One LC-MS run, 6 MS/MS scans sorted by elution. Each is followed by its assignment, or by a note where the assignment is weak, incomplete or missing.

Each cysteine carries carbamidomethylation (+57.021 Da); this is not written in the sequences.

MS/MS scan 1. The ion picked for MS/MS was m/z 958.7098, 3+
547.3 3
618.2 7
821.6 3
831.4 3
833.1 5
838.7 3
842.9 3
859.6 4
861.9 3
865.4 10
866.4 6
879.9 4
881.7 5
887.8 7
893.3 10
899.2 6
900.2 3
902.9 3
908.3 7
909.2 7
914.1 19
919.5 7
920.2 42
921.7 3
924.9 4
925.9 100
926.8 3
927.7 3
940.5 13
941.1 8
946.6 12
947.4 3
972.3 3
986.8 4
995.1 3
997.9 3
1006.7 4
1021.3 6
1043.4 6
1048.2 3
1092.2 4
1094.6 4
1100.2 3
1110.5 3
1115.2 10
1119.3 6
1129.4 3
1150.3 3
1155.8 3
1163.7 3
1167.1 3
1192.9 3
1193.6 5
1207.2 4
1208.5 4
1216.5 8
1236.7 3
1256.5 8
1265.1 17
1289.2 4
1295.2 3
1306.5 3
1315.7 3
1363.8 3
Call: SGSLGSSNGDS(ph)DTEREVS(ph)DSQAGQNTK at M+1 (weak, 60%); or SGSLGSSNGDS(ph)DTEREVSDS(ph)QAGQNTK at M+1 (very weak, 10%); or SGSLGSSNGDS(ph)DT(ph)EREVSDSQAGQNTK at M+1 (very weak, 5%); or SGSLGSSN(deam)GDS(ph)DTEREVS(ph)DSQAGQNTK (very weak, 5%)
Assigned peaks (best match):
- y6, 618.2
- y8, 833.1
- y15++, 865.4
- precursor-H3PO4+++, 925.9
- y19-H3PO4++, 1043.4
- y19++, 1092.2
- y10, 1115.2
- b24++, 1256.5
- y23++, 1265.1

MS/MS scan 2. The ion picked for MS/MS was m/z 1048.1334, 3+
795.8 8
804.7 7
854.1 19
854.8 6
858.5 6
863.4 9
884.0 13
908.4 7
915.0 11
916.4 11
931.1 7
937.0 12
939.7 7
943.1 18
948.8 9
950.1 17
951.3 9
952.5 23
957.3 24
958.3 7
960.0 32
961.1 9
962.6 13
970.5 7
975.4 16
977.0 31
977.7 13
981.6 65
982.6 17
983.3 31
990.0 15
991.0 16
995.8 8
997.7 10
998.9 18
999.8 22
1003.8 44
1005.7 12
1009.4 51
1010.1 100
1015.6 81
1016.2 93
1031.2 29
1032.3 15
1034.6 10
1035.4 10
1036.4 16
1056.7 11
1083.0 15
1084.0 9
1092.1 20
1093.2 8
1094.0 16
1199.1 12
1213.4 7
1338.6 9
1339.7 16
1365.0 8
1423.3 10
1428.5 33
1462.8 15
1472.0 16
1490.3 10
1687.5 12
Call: TVSPSTIRDGPS(ph)SAPAT(ph)PTKAPYS(ph)PTTSK (very weak, 20%); or TVS(ph)PSTIRDGPSSAPAT(ph)PTKAPYS(ph)PTTSK (very weak, 20%); or TVSPS(ph)TIRDGPSSAPAT(ph)PTKAPYS(ph)PTTSK (very weak, 10%); or TVSPSTIRDGPSS(ph)APAT(ph)PTKAPYS(ph)PTTSK (very weak, 5%)
Assigned peaks (best match):
- y15-H3PO4++, 804.7
- y15++, 854.1
- y24-H3PO4+++, 858.5
- y7, 863.4
- y8-NH3 or b19-H3PO4++, 943.1
- y26+++, 952.5
- b9, 957.3
- b9 isotope, 958.3
- y8, 960.0
- y8 isotope, 961.1
- b27+++, 970.5
- y27+++ or y28-H3PO4+++, 981.6
- b19-H2O++, 983.3
- precursor-H3PO4+++, 1015.6
- y18++, 1016.2
- y9, 1031.2
- y9 isotope, 1032.3
- b21-H2O++, 1083.0
- b21++, 1092.1
- y26++, 1428.5
- y28-H3PO4++ or y27++, 1472.0
- b17-H3PO4, 1687.5

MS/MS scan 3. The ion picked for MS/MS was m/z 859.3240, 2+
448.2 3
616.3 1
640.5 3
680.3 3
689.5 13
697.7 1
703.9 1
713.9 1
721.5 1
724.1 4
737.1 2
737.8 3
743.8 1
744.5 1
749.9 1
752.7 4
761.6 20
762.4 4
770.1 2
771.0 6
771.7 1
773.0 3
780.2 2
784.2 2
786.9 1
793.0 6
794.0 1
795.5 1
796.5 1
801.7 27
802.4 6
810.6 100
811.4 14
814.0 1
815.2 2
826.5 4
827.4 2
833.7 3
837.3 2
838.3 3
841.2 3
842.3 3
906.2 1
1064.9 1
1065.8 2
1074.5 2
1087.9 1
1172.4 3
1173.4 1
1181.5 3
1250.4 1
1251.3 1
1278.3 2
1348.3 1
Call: unknown

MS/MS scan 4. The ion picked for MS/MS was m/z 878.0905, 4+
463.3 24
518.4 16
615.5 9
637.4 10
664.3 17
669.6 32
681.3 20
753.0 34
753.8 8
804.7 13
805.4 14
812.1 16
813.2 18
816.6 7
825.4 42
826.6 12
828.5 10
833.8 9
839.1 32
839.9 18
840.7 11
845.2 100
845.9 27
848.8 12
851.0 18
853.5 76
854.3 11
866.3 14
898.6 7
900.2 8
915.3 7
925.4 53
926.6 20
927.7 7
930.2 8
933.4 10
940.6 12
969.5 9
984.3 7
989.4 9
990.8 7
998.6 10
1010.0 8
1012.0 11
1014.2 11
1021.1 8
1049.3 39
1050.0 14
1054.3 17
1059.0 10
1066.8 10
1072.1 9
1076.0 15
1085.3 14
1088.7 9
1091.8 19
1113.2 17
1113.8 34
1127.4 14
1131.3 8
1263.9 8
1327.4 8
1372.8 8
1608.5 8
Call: SCSGEVTMLCSAGAGDKPEEDPVS(ph)SEES(ph)TGFK at M+1 (very weak, 10%); or SCSGEVTMLCSAGAGDKPEEDPVSSEES(ph)T(ph)GFK at M+1 (very weak, 10%); or SCSGEVTMLCSAGAGDKPEEDPVS(ph)SEEST(ph)GFK at M+1 (very weak, 5%); or SCSGEVTMLCSAGAGDKPEEDPVSS(ph)EES(ph)TGFK at M+1 (very weak, 5%)
Assigned peaks (best match):
- y11++, 664.3
- y17+++, 681.3
- y23+++, 848.8
- precursor-H3PO4++++, 853.5
- y8-H3PO4, 866.3
- y25+++, 930.2
- b19++, 969.5
- y27-H2O+++, 990.8
- y17++, 1021.1
- y18++, 1049.3
- y29+++, 1059.0
- y19-H2O++, 1076.0
- y19++, 1085.3
- b21++, 1091.8
- y20++, 1113.8
- y9 or b22-H2O++, 1131.3
- y11, 1327.4
- b30++, 1608.5

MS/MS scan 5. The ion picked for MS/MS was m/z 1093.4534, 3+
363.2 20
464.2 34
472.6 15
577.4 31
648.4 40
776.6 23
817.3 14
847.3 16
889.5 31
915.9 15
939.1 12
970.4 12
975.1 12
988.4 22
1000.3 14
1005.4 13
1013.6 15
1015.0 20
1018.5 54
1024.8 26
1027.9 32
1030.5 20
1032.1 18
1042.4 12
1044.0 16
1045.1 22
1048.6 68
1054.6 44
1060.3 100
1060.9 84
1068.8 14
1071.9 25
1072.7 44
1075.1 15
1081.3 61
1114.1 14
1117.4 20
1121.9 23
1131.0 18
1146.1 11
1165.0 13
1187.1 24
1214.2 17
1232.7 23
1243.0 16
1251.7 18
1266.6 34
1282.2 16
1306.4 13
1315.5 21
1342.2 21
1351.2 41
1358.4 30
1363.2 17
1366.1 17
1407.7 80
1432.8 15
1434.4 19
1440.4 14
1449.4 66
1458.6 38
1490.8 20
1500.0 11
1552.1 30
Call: ADSDKTQASESFS(ph)S(ph)DEEADVELQAITTSR at M+1 (very weak, 20%); or ADSDKTQASES(ph)FSS(ph)DEEADVELQAITTSR at M+1 (very weak, 10%); or ADSDKTQASES(ph)FS(ph)SDEEADVELQAITTSR at M+1 (very weak, 10%); or ADSDKTQAS(ph)ES(ph)FSSDEEADVELQAITTSR at M+1 (very weak, 10%)
Assigned peaks (best match):
- y3, 363.2
- y4, 464.2
- y5, 577.4
- y6, 648.4
- y7, 776.6
- b8, 817.3
- y8, 889.5
- b17-H3PO4++, 939.1
- y9, 1018.5
- y18-H3PO4++, 1030.5
- b19-H3PO4++, 1032.1
- precursor-H3PO4+++, 1060.3
- b19-H2O++, 1071.9
- b19++ or b20-H3PO4++, 1081.3
- y19-H2O++, 1114.1
- y10, 1117.4
- b21-H3PO4++, 1146.1
- y11, 1232.7
- b22++, 1251.7
- y22++ or b23-H3PO4++, 1266.6
- b23++, 1315.5
- b24-H2O++, 1342.2
- b24++, 1351.2
- b25++, 1407.7
- y13, 1432.8
- b28++, 1552.1

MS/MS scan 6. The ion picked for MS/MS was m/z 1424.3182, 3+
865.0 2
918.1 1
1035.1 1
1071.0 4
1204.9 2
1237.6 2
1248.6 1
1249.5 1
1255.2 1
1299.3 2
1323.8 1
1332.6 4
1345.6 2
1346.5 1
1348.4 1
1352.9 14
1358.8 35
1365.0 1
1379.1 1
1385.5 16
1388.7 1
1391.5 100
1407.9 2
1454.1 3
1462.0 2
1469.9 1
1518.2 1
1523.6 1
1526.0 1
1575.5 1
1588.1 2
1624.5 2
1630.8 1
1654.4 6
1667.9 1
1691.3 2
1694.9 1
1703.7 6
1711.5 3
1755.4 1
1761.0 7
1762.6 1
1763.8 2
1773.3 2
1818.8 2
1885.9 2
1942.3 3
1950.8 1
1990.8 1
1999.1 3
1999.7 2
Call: AFEDTADDAGELIEERPPFPAATAPLAQPERGS(ph)LGS(ph)LDR at M+1 (moderate, 80%); or AFEDTADDAGELIEERPPFPAAT(ph)APLAQPERGSLGS(ph)LDR at M+1 (very weak, 10%); or AFEDTADDAGELIEERPPFPAAT(ph)APLAQPERGS(ph)LGSLDR at M+1 (very weak, 5%)
Assigned peaks (best match):
- y35-H3PO4+++, 1237.6
- y24++, 1332.6
- precursor-H3PO4+++, 1391.5
- y26++, 1462.0
- y31++, 1703.7
- y32++, 1761.0
- b37-H3PO4++, 1942.3
- b38-H3PO4++, 1999.7

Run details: The sample originates from Mus musculus. Sample conditions: run type: fraction series; material: testis; extract: phosphopeptides, SCX-IMAC enrichment; fraction: 5. Protease used: trypsin. Fragmentation was carried out by CID, with LTQ Orbitrap as the instrument. The fragment scans are low resolution (about ±0.5 m/z).